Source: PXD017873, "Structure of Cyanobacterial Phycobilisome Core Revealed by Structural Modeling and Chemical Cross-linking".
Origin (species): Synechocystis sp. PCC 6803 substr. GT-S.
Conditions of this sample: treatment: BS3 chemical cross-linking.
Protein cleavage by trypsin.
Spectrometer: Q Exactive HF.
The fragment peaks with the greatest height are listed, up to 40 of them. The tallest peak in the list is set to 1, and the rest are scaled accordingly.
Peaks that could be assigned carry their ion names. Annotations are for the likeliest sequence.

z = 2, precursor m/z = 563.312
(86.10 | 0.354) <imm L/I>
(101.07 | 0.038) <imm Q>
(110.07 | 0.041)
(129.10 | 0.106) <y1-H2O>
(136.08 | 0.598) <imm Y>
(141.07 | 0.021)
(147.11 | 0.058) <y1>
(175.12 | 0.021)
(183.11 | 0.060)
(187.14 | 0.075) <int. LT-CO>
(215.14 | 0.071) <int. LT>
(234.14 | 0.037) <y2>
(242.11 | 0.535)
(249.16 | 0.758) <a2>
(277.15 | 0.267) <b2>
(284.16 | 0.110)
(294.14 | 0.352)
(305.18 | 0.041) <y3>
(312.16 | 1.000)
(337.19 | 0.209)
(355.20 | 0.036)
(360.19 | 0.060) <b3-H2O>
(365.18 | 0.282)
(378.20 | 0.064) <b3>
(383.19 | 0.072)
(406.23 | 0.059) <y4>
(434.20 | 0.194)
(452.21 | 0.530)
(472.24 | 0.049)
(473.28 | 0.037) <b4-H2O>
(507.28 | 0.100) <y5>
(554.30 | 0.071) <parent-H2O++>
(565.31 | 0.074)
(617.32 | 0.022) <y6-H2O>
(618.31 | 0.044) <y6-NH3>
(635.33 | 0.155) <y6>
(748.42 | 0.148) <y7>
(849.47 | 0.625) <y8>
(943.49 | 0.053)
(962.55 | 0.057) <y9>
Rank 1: YLTLQTTASK (99%)
Share of listed intensity explained: 51%
Cleavages seen: 9 of 9
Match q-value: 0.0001
Neutral mass: 1124.609 Da
Order taken from the database: none